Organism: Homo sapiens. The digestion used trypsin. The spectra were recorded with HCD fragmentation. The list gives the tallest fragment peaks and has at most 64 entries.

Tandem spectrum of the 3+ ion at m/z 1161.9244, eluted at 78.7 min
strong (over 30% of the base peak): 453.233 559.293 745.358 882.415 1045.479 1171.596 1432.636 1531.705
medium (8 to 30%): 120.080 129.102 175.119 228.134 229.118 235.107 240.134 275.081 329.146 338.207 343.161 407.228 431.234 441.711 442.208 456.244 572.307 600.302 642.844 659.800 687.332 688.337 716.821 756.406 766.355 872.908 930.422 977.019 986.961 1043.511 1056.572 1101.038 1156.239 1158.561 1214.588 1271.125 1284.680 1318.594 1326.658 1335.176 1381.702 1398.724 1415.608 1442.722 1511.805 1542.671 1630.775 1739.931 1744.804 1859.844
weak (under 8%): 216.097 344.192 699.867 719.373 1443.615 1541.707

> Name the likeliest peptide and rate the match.
* (pyro)-QLLDFSQKLDINLLDNVVNC(cam)LYHGEGAQQR 99%

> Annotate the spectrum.
- 175.119: y1
- 431.234: y3
- 559.293: y5
- 688.337: y6
- 745.358: y7
- 882.415: y8
- 441.711: y8++
- 1045.479: y9
- 1158.561: y10
- 1318.594: y11
- 659.800: y11++
- 1432.636: y12
- 716.821: y12++
- 1531.705: y13
- 766.355: y13++
- 1630.775: y14
- 1744.804: y15
- 872.908: y15++
- 1859.844: y16
- 930.422: y16++
- 986.961: y17++
- 1043.511: y18++
- 1214.588: y21++
- 1271.125: y22++
- 1335.176: y23++
- 1442.722: y25++
- 338.207: b3
- 453.233: b4
- 600.302: b5
- 687.332: b6
- 1056.572: b9
- 1171.596: b10
- 1284.680: b11
- 642.844: b11++
- 1398.724: b12
- 699.867: b12++
- 1511.805: b13
- 756.406: b13++
- 1739.931: b15
- 977.019: b17++
- 1415.608: y12-NH3
- 1326.658: y23-NH3++
- 1381.702: b12-NH3
- 572.307: a5
- 1156.239: precursor-NH3+++
- 216.097: int. SQ
- 228.134: int. IN
- 229.118: int. LD
- 235.107: int. FS
- 275.081: int. NC(cam)
- 329.146: int. DNV
- 343.161: int. DIN
- 344.192: int. SQK
- 456.244: int. LDIN
- 120.080: F immonium

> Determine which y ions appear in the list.
y1, y3, y5, y6, y7, y8, y9, y10, y11, y12, y13, y14, y15, y16, y17, y18, y21, y22, y23 and y25.

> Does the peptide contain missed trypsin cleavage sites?
Missed cleavage count: 1; located after K8.

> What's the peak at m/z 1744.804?
The signal at m/z 1744.804 corresponds to y15, namely the last 15 residues (NVVNCLYHGEGAQQR), charge 1+.